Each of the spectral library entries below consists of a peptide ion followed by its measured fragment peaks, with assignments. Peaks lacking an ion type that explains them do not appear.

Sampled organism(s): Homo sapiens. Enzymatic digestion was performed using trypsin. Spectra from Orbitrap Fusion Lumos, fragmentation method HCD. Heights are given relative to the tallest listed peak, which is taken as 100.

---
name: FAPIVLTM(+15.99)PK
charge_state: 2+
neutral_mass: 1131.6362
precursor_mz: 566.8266
ions:
  - {MZ: 120.081, I: 52, ann: "Imm-F"}
  - {MZ: 129.103, I: 40, ann: "y1-H2O"}
  - {MZ: 130.087, I: 10, ann: "y1-NH3"}
  - {MZ: 147.113, I: 14, ann: "y1"}
  - {MZ: 191.118, I: 20, ann: "a2"}
  - {MZ: 219.113, I: 11, ann: "b2"}
  - {MZ: 226.155, I: 8, ann: "y2-H2O"}
  - {MZ: 244.166, I: 27, ann: "y2"}
  - {MZ: 310.213, I: 14, ann: "internal PIV"}
  - {MZ: 391.202, I: 10, ann: "y3"}
  - {MZ: 457.774, I: 31, ann: "y8 2+"}
  - {MZ: 492.250, I: 24, ann: "y4"}
  - {MZ: 541.336, I: 16, ann: "y5-CH4SO"}
  - {MZ: 605.335, I: 38, ann: "y5"}
  - {MZ: 640.405, I: 45, ann: "y6-CH4SO"}
  - {MZ: 704.403, I: 100, ann: "y6"}
  - {MZ: 817.488, I: 26, ann: "y7"}
  - {MZ: 850.543, I: 12, ann: "y8-CH4SO"}
  - {MZ: 914.543, I: 16, ann: "y8"}
Est. probability: 99%

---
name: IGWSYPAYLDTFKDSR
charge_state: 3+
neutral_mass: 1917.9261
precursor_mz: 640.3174
ions:
  - {MZ: 120.081, I: 28, ann: "Imm-F"}
  - {MZ: 136.076, I: 38, ann: "Imm-Y"}
  - {MZ: 141.103, I: 13, ann: "internal PA-CO"}
  - {MZ: 143.118, I: 9, ann: "a2"}
  - {MZ: 159.092, I: 75, ann: "Imm-W"}
  - {MZ: 169.098, I: 22, ann: "internal PA"}
  - {MZ: 171.113, I: 9, ann: "b2"}
  - {MZ: 175.119, I: 25, ann: "y1"}
  - {MZ: 201.124, I: 9, ann: "internal LD-CO"}
  - {MZ: 216.114, I: 7, ann: "internal GW-CO"}
  - {MZ: 223.108, I: 16, ann: "internal SY-CO"}
  - {MZ: 229.119, I: 5, ann: "internal LD"}
  - {MZ: 244.108, I: 18, ann: "internal GW"}
  - {MZ: 251.103, I: 5, ann: "internal SY"}
  - {MZ: 262.152, I: 100, ann: "y2"}
  - {MZ: 274.119, I: 7, ann: "internal WS"}
  - {MZ: 313.131, I: 11, ann: "internal GWS-H2O"}
  - {MZ: 331.141, I: 10, ann: "internal GWS"}
  - {MZ: 332.161, I: 23, ann: "internal YPA"}
  - {MZ: 357.194, I: 5, ann: "b3"}
  - {MZ: 377.178, I: 24, ann: "y3"}
  - {MZ: 445.248, I: 5, ann: "internal PAYL"}
  - {MZ: 505.279, I: 5, ann: "y4"}
  - {MZ: 560.272, I: 10, ann: "internal PAYLD"}
  - {MZ: 572.787, I: 13, ann: "y9 2+"}
  - {MZ: 608.307, I: 9, ann: "y10 2+"}
  - {MZ: 652.344, I: 6, ann: "y5"}
  - {MZ: 656.832, I: 59, ann: "y11 2+"}
  - {MZ: 738.358, I: 9, ann: "y12 2+"}
  - {MZ: 753.392, I: 26, ann: "y6"}
  - {MZ: 868.419, I: 29, ann: "y7"}
  - {MZ: 981.504, I: 23, ann: "y8"}
  - {MZ: 1144.565, I: 20, ann: "y9"}
  - {MZ: 1215.602, I: 14, ann: "y10"}
  - {MZ: 1312.656, I: 27, ann: "y11"}
Est. probability: 99%